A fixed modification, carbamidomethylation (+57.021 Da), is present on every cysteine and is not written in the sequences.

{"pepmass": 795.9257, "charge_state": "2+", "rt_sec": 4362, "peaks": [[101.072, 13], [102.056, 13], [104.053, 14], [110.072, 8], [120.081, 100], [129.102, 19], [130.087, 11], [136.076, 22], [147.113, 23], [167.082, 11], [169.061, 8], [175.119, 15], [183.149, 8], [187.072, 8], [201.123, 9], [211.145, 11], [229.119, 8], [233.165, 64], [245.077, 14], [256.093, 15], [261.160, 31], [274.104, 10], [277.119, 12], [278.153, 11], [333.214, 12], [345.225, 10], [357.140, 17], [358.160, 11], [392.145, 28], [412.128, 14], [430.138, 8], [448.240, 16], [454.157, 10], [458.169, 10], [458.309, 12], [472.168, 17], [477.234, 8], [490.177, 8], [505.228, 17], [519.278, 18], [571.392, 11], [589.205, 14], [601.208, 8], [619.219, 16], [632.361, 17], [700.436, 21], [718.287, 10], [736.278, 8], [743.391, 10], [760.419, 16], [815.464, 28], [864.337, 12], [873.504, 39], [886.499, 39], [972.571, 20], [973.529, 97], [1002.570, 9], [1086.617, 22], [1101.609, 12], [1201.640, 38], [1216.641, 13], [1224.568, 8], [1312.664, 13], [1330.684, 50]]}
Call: IFEDLSADEILAVR (99%)
PTMs: none
Formula: C71H115N17O24
Error: +4.2 ppm
Bond coverage: 11 of 13
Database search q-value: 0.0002
Protein: Amine oxidase (LOC116308551, A0A6P8J5B0)
Neutral mass: 1589.837 Da
Order not fixed by the main ion series: I1-F2, A12-V13
Identified fragments:
- 175.12: y1
- 345.23: y3
- 458.31: y4
- 571.39: y5
- 700.44: y6
- 815.46: y7
- 886.50: y8
- 973.53: y9
- 1086.62: y10
- 1201.64: y11
- 1330.68: y12
- 261.16: b2
- 505.23: b4
- 1312.66: y12-H2O
- 233.17: a2
- 477.23: a4
- 187.07: internal-AD
- 201.12: internal-LS
- 229.12: internal-DL
- 245.08: internal-ED
- 256.09: internal-SAD-H2O
- 274.10: internal-SAD
- 277.12: internal-FE
- 358.16: internal-EDL
- 392.15: internal-FED
- 102.06: imm E
- 120.08: imm F

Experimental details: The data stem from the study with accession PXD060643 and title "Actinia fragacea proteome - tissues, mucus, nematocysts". Organism(s): Actinia fragacea. Sample conditions: extract: SDT buffer protein extract, trypsin digest. The protease here was trypsin. Fragmentation was carried out by HCD, with Q Exactive HF as the instrument.